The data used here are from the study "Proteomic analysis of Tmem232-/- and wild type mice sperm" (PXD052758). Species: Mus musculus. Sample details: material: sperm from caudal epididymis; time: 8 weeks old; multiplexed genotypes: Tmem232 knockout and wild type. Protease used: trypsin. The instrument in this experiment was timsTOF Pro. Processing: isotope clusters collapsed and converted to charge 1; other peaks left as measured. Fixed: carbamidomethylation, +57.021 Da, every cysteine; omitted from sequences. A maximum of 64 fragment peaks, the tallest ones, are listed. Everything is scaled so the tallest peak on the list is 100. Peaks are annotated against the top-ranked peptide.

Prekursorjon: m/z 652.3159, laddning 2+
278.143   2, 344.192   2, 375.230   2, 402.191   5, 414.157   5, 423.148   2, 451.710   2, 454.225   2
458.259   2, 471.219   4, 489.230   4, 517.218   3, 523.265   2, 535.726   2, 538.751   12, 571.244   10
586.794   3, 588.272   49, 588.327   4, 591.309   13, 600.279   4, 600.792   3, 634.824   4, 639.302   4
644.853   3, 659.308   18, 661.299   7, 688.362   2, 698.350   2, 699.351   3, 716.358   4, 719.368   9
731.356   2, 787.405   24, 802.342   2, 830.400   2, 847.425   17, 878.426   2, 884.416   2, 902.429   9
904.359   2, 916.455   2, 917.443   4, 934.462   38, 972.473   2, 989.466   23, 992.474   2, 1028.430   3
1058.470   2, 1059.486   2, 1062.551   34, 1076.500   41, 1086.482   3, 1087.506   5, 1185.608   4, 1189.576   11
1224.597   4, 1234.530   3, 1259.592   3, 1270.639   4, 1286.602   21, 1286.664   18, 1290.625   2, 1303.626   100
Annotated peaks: 588.272: y6 | 659.308: y7 | 787.405: y8 | 902.429: y9 | 989.466: y10 | 1076.500: y11 | 538.751: y11^2 | 1189.576: y12 | 402.191: b4 | 517.218: b5 | 716.358: b7 | 571.244: y6-17 | 884.416: y9-18 | 1058.470: y11-18 | 698.350: b7-18 | 489.230: a5 | 688.362: a7 | 1303.626: p | 414.157: int(PGSGD)
Leading candidate: NISSDKAPGSGDR
ID confidence: confident, 99%
Mods: none
Theoretical neutral mass: 1302.6164 Da
Intensity explained: 56%
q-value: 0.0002
Protein: A-kinase anchor protein 3 (Akap3, O88987)
Organism: Mus musculus
Measured neutral mass: 1302.617 Da